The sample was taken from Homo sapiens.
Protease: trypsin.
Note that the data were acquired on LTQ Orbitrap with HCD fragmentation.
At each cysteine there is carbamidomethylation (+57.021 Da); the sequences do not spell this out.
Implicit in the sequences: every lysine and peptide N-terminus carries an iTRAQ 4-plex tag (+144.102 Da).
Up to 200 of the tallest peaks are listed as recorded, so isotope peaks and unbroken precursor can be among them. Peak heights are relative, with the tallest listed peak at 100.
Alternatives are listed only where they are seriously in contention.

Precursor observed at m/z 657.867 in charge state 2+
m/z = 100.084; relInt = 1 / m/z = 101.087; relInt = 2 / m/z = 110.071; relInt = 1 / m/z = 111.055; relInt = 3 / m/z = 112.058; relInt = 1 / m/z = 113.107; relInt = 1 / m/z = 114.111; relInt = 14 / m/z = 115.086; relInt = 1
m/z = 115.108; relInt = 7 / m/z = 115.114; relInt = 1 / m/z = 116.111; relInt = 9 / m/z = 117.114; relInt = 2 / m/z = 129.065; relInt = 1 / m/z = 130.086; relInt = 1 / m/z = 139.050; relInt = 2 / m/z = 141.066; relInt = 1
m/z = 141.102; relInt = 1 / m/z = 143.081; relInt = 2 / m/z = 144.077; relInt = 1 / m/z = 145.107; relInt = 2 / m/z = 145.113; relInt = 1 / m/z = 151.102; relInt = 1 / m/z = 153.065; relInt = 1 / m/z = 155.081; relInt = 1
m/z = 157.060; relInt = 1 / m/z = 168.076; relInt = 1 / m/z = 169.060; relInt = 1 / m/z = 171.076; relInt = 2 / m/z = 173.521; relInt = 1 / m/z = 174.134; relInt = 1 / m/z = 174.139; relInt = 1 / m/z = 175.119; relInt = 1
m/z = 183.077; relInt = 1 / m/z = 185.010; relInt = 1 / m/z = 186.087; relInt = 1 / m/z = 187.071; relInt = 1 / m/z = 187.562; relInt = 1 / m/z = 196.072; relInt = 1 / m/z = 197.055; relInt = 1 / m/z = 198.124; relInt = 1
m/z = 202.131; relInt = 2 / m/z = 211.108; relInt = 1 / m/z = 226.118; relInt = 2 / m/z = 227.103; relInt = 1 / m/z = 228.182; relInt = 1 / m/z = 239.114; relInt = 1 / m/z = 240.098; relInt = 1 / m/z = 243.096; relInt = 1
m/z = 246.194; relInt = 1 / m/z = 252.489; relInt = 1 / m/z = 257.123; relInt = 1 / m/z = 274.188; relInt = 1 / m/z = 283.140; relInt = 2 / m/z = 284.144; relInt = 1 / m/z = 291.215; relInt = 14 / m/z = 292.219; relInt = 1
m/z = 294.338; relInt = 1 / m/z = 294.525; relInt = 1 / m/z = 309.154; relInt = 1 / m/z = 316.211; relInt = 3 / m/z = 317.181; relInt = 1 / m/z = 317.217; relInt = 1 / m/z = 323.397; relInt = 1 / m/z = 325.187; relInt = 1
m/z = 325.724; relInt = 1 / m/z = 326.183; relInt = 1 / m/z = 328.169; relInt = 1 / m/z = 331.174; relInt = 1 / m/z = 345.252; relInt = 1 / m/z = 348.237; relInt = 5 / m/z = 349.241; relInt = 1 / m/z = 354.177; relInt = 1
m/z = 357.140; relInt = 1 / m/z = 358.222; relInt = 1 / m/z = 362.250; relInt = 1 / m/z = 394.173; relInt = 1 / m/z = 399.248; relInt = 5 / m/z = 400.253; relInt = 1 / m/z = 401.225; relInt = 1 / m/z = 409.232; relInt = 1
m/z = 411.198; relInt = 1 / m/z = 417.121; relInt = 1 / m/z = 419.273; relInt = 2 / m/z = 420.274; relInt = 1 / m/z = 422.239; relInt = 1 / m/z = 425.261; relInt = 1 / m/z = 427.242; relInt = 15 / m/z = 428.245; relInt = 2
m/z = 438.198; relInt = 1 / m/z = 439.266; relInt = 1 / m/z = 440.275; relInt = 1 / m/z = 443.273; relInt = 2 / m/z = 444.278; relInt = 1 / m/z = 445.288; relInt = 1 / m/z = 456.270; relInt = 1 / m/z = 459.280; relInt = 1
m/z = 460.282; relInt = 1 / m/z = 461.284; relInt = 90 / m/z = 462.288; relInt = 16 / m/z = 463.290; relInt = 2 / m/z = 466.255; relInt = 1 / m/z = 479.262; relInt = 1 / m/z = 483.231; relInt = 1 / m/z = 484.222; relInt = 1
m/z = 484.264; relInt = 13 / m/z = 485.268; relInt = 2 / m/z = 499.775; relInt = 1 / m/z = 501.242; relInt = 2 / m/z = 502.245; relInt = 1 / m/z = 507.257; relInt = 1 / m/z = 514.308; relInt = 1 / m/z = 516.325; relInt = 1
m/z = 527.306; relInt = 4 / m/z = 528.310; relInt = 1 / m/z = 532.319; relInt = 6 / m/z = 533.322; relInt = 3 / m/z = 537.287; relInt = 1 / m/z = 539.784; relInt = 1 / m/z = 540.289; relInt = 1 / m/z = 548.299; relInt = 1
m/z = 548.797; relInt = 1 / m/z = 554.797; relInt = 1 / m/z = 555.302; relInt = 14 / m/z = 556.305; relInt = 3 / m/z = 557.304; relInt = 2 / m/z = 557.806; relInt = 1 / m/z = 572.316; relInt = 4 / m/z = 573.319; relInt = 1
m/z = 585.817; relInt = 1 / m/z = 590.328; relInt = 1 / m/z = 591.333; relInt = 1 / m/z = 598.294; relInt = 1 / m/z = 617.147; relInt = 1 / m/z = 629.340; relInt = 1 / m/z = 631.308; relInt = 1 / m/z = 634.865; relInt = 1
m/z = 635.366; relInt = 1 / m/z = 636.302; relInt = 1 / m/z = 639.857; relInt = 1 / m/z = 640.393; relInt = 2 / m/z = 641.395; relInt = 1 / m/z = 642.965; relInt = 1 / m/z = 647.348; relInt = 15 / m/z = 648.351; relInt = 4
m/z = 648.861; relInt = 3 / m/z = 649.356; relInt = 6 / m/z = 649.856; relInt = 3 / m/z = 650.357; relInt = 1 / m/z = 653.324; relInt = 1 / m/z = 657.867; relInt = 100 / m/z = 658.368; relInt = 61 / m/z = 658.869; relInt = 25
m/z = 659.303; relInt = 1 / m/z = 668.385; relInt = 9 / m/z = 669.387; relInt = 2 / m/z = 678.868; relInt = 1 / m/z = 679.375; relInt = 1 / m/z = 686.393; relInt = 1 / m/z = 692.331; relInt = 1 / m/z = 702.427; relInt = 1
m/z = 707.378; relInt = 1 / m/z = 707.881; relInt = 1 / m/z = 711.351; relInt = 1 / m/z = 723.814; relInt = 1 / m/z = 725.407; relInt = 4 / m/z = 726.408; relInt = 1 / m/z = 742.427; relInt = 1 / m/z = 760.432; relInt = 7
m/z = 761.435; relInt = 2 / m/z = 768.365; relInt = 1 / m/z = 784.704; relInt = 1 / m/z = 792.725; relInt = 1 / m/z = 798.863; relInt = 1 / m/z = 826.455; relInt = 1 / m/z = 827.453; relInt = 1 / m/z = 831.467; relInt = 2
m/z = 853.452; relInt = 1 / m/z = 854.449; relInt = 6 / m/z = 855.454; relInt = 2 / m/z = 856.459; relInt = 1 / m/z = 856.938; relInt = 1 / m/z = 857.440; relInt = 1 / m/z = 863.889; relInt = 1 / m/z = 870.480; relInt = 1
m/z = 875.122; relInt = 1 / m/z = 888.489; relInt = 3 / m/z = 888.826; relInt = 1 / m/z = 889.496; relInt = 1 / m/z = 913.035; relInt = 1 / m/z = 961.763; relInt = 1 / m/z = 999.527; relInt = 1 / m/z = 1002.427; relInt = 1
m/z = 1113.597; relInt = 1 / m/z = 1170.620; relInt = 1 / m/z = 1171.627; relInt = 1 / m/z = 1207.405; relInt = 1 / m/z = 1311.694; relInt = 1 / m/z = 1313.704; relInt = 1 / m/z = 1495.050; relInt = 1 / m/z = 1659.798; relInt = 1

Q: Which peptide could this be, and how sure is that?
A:
#1 GPQGALGEP[+15.9949]GK | fairly high

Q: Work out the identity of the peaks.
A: tag reporter at 114.111, tag reporter at 115.108, tag reporter at 115.114, tag reporter at 116.111, tag reporter at 117.114, int. GA at 129.065, int. P[+15.9949]G-CO at 143.081, int. GE-H2O at 169.060, int. P[+15.9949]G at 171.076, a1 at 174.134, int. QG at 186.087, int. GE at 187.071, int. PQ-CO at 198.124, b1 at 202.131, int. PQ at 226.118, int. EP[+15.9949] at 243.096, int. QGA at 257.123, y1-NH3 at 274.188, int. PQG at 283.140, int. PQG M+1 at 284.144, y1 at 291.215, y1 M+1 at 292.219, y2 at 348.237, y2 M+1 at 349.241, int. PQGA at 354.177, int. GEP[+15.9949]G at 357.140, a3 at 399.248, a3 M+1 at 400.253, b3-H2O at 409.232, b3 at 427.242, b3 M+1 at 428.245, y3-H2O at 443.273, y3-H2O M+1 at 444.278, a4 at 456.270, y3 at 461.284, y3 M+1 at 462.288, y3 M+2 at 463.290, b4-H2O at 466.255, b4 at 484.264, b4 M+1 at 485.268, y9-H2O^2 at 499.775, a5 at 527.306, a5 M+1 at 528.310, b5-H2O at 537.287, y10-H2O^2 at 548.299, y10-H2O^2 M+1 at 548.797, b5 at 555.302, b5 M+1 at 556.305, b5 M+2 at 557.304, y4-H2O at 572.316, y4-H2O M+1 at 573.319, y4 at 590.328, y4 M+1 at 591.333, y5-H2O at 629.340, a6 at 640.393, a6 M+1 at 641.395, y5 at 647.348, y5 M+1 at 648.351, precursor-H2O^2 at 648.861, precursor-NH3^2 at 649.356, precursor-NH3^2 M+1 at 649.856, precursor-NH3^2 M+2 at 650.357, precursor^2 at 657.867, precursor^2 M+1 at 658.368, precursor^2 M+2 at 658.869, b6 at 668.385, b6 M+1 at 669.387, b7 at 725.407, b7 M+1 at 726.408, y6-H2O at 742.427, y6 at 760.432, y6 M+1 at 761.435, a8 at 826.455, a8 M+1 at 827.453, y7 at 831.467, b8 at 854.449, b8 M+1 at 855.454, b8 M+2 at 856.459, y8-H2O at 870.480, y8 at 888.489, y8 M+1 at 889.496, y9-NH3 at 999.527, y10 at 1113.597

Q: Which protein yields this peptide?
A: Collagen alpha-2(VI) chain (COL6A2, P12110), residues 475 to 485.

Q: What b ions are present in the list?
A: b1, b3, b4, b5, b6, b7 and b8.

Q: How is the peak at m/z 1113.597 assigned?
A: At m/z 1113.597 the ion is y10, which denotes the last 10 residues (PQGALGEPGK), charge 1+.